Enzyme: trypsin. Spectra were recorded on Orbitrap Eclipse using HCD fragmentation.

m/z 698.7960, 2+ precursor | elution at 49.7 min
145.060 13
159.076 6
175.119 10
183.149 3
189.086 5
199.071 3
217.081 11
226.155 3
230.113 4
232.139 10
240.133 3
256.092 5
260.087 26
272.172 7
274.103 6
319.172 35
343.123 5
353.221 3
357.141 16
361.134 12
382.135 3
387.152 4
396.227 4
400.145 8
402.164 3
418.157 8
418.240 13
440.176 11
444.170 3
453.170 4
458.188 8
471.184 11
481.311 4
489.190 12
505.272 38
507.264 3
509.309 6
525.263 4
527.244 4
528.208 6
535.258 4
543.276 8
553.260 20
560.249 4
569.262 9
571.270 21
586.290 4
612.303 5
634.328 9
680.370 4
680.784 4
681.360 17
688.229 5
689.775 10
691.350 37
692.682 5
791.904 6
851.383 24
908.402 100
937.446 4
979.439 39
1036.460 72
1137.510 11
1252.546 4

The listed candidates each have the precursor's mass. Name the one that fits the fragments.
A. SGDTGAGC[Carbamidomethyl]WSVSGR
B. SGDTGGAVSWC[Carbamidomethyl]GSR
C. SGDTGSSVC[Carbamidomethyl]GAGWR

A
b and y ions matched: 18 for A, 12 for B and 10 for C.

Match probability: 99%
Assignments:
mz,ion
175.119,y1
232.139,y2
319.172,y3
418.240,y4
505.272,y5
691.350,y6
851.383,y7
908.402,y8
979.439,y9
1036.460,y10
1137.510,y11
569.262,y11 2+
1252.546,y12
145.060,b2
260.087,b3
361.134,b4
418.157,b5
489.190,b6
560.249,y11-H2O 2+
343.123,b4-H2O
400.145,b5-H2O
471.184,b6-H2O
528.208,b7-H2O
688.229,b8-H2O
159.076,int TG
189.086,int DT-CO
199.071,int DT-H2O
217.081,int DT
230.113,int TGA
256.092,int GDT-H2O
274.103,int GDT